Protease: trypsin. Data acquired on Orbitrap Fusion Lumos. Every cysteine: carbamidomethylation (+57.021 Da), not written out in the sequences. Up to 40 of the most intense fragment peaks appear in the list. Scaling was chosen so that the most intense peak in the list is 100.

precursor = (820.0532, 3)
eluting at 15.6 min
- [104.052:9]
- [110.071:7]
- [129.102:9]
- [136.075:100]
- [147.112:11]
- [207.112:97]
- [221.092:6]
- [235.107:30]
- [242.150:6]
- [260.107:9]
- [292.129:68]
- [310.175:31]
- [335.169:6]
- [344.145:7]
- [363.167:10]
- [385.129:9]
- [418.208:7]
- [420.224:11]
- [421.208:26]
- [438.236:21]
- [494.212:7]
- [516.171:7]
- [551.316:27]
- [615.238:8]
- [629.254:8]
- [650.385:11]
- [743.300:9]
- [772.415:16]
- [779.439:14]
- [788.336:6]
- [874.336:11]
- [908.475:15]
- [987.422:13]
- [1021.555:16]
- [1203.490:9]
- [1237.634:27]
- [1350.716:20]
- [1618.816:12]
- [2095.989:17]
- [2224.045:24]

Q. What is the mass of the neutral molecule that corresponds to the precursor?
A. The calculation (m/z − 1.00728) × 3 returns 2457.138 Da.

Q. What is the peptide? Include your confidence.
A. AYGAMVSCHMLSELEEVIQYK
Chance of being right: 0.99

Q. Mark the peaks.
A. 104.05 is M immonium; 110.07 is H immonium; 129.10 is y1-H2O; 136.08 is Y immonium; 147.11 is y1; 207.11 is a2; 221.09 is internal YG; 235.11 is b2; 242.15 is internal IQ; 260.11 is internal GAM; 292.13 is b3; 310.18 is y2; 363.17 is b4; 385.13 is internal SCH; 420.22 is y3-H2O; 421.21 is y3-NH3; 438.24 is y3; 494.21 is b5; 516.17 is internal SCHM; 551.32 is y4; 650.39 is y5; 779.44 is y6; 908.48 is y7; 1021.56 is y8; 1237.63 is y10; 1350.72 is y11; 1618.82 is y13; 2095.99 is y17; 2224.05 is y19

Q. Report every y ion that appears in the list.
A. y1, y2, y3, y4, y5, y6, y7, y8, y10, y11, y13, y17 and y19.

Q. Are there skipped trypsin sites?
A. None were missed.

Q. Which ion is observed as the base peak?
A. The ion Y immonium accounts for m/z 136.075: the immonium ion of tyrosine.